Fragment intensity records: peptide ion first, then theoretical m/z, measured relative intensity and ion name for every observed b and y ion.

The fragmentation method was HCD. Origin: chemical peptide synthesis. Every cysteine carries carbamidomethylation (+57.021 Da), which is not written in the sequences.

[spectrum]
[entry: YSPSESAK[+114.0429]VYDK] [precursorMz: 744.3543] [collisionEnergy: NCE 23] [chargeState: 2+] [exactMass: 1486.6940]
mz=251.1026 rel=4 id=b2
mz=262.1397 rel=2 id=y2
mz=425.2031 rel=3 id=y3
mz=524.2715 rel=2 id=y4
mz=564.2300 rel=1 id=b5
mz=619.3066 rel=100 id=y10 2+
mz=662.8226 rel=8 id=y11 2+
mz=766.4094 rel=2 id=y5
mz=837.4465 rel=2 id=y6
mz=924.4785 rel=4 id=y7
mz=964.4371 rel=1 id=b8
mz=1053.5211 rel=2 id=y8
mz=1063.5055 rel=2 id=b9
mz=1140.5531 rel=2 id=y9
mz=1237.6060 rel=7 id=y10

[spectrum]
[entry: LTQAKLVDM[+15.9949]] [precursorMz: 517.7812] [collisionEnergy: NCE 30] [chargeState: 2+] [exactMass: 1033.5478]
mz=166.0532 rel=47 id=y1
mz=215.1390 rel=76 id=b2
mz=281.0802 rel=73 id=y2
mz=311.1674 rel=4 id=y5 2+
mz=343.1976 rel=5 id=b3
mz=380.1486 rel=9 id=y3
mz=410.7153 rel=19 id=y7 2+
mz=414.2347 rel=10 id=b4
mz=435.2582 rel=2 id=b8 2+
mz=461.2391 rel=30 id=y8 2+
mz=493.2327 rel=9 id=y4
mz=542.3297 rel=9 id=b5
mz=621.3276 rel=35 id=y5
mz=692.3647 rel=100 id=y6
mz=754.4822 rel=18 id=b7
mz=820.4233 rel=98 id=y7
mz=869.5091 rel=14 id=b8
mz=921.4710 rel=38 id=y8

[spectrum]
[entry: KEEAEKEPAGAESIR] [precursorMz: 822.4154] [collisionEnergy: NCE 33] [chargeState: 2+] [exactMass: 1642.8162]
mz=175.1190 rel=9 id=y1
mz=258.1448 rel=9 id=b2
mz=375.2350 rel=10 id=y3
mz=387.1874 rel=14 id=b3
mz=458.2245 rel=11 id=b4
mz=587.2672 rel=19 id=b5
mz=693.8466 rel=17 id=y13 2+
mz=715.3621 rel=23 id=b6
mz=758.3679 rel=22 id=y14 2+
mz=800.4261 rel=100 id=y8
mz=844.4047 rel=24 id=b7
mz=929.4687 rel=54 id=y9
mz=1057.5636 rel=28 id=y10
mz=1186.6062 rel=16 id=y11
mz=1257.6433 rel=16 id=y12
mz=1386.6859 rel=10 id=y13

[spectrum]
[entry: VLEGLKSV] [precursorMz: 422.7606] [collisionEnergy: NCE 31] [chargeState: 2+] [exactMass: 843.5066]
mz=118.0863 rel=7 id=y1
mz=205.1183 rel=12 id=y2
mz=213.1598 rel=77 id=b2
mz=333.2133 rel=87 id=y3
mz=342.2024 rel=2 id=b3
mz=373.2263 rel=5 id=y7 2+
mz=399.2238 rel=3 id=b4
mz=446.2973 rel=10 id=y4
mz=503.3188 rel=54 id=y5
mz=632.3614 rel=100 id=y6
mz=727.4349 rel=7 id=b7
mz=745.4454 rel=42 id=y7

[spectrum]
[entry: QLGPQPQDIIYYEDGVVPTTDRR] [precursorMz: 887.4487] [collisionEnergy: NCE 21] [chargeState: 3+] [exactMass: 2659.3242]
mz=242.1499 rel=13 id=b2
mz=299.1714 rel=6 id=b3
mz=373.2012 rel=6 id=y6 2+
mz=396.2242 rel=16 id=b4
mz=500.7803 rel=10 id=y9 2+
mz=524.2827 rel=3 id=b5
mz=785.8784 rel=6 id=y13 2+
mz=842.4205 rel=6 id=y14 2+
mz=898.9625 rel=3 id=y15 2+
mz=956.4760 rel=6 id=y16 2+
mz=1069.0316 rel=100 id=y18 2+
mz=1181.5873 rel=13 id=y20 2+
mz=1210.0980 rel=32 id=y21 2+

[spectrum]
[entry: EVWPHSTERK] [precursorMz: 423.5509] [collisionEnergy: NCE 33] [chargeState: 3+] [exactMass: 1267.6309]
mz=147.1128 rel=16 id=y1
mz=152.1106 rel=2 id=y2 2+
mz=229.1183 rel=3 id=b2
mz=303.2139 rel=7 id=y2
mz=310.6718 rel=2 id=y5 2+
mz=379.2012 rel=98 id=y6 2+
mz=427.7276 rel=72 id=y7 2+
mz=432.2565 rel=6 id=y3
mz=512.2504 rel=21 id=b4
mz=520.7672 rel=7 id=y8 2+
mz=533.3042 rel=20 id=y4
mz=620.3362 rel=100 id=y5
mz=757.3951 rel=39 id=y6
mz=854.4479 rel=16 id=y7

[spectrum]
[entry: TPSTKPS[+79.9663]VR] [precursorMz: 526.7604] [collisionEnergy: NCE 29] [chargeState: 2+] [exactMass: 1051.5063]
mz=175.1190 rel=16 id=y1
mz=199.1077 rel=39 id=b2
mz=274.1874 rel=53 id=y2
mz=286.1397 rel=13 id=b3
mz=387.1874 rel=18 id=b4
mz=427.7102 rel=18 id=y7 2+
mz=476.2366 rel=100 id=y8 2+
mz=515.2824 rel=30 id=b5
mz=538.2385 rel=15 id=y4
mz=666.3334 rel=18 id=y5
mz=767.3811 rel=16 id=y6
mz=854.4131 rel=49 id=y7
mz=951.4659 rel=10 id=y8

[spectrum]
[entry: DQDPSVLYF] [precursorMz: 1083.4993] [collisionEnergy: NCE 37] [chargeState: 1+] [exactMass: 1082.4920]
mz=166.0863 rel=1 id=y1
mz=244.0928 rel=86 id=b2
mz=329.1496 rel=12 id=y2
mz=359.1198 rel=100 id=b3
mz=456.1725 rel=6 id=b4
mz=543.2045 rel=7 id=b5
mz=642.2729 rel=11 id=b6
mz=755.3570 rel=4 id=b7

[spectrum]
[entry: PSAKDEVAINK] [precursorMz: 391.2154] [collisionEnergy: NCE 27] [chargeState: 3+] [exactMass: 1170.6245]
mz=131.0815 rel=6 id=y2 2+
mz=147.1128 rel=27 id=y1
mz=185.0921 rel=9 id=b2
mz=223.1421 rel=2 id=y4 2+
mz=250.1292 rel=14 id=b5 2+
mz=256.1292 rel=6 id=b3
mz=261.1557 rel=65 id=y2
mz=272.6763 rel=2 id=y5 2+
mz=314.6505 rel=13 id=b6 2+
mz=364.1847 rel=14 id=b7 2+
mz=374.2398 rel=33 id=y3
mz=384.2242 rel=9 id=b4
mz=399.7032 rel=12 id=b8 2+
mz=445.2769 rel=85 id=y4
mz=456.2453 rel=4 id=b9 2+
mz=458.7585 rel=29 id=y8 2+
mz=494.2771 rel=21 id=y9 2+
mz=499.2511 rel=7 id=b5
mz=537.7931 rel=100 id=y10 2+
mz=544.3453 rel=23 id=y5
mz=628.2937 rel=18 id=b6
mz=673.3879 rel=14 id=y6
mz=727.3621 rel=9 id=b7
mz=788.4149 rel=32 id=y7
mz=798.3992 rel=32 id=b8
mz=911.4833 rel=4 id=b9
mz=916.5098 rel=6 id=y8

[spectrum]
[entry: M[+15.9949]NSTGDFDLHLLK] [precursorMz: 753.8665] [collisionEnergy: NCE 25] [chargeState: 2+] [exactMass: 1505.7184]
mz=147.1128 rel=22 id=y1
mz=260.1969 rel=34 id=y2
mz=262.0856 rel=100 id=b2
mz=349.1176 rel=38 id=b3
mz=373.2809 rel=27 id=y3
mz=450.1653 rel=11 id=b4
mz=510.3398 rel=31 id=y4
mz=622.2137 rel=16 id=b6
mz=623.3273 rel=10 id=y11 2+
mz=623.4239 rel=21 id=y5
mz=624.2717 rel=10 id=b11 2+
mz=680.3488 rel=11 id=y12 2+
mz=680.8137 rel=9 id=b12 2+
mz=738.4509 rel=17 id=y6
mz=884.3091 rel=9 id=b8
mz=885.5193 rel=30 id=y7
mz=1000.5462 rel=20 id=y8
mz=1057.5676 rel=78 id=y9
mz=1134.4520 rel=11 id=b10
mz=1158.6154 rel=71 id=y10
mz=1245.6473 rel=56 id=y11
mz=1247.5361 rel=12 id=b11
mz=1360.6201 rel=19 id=b12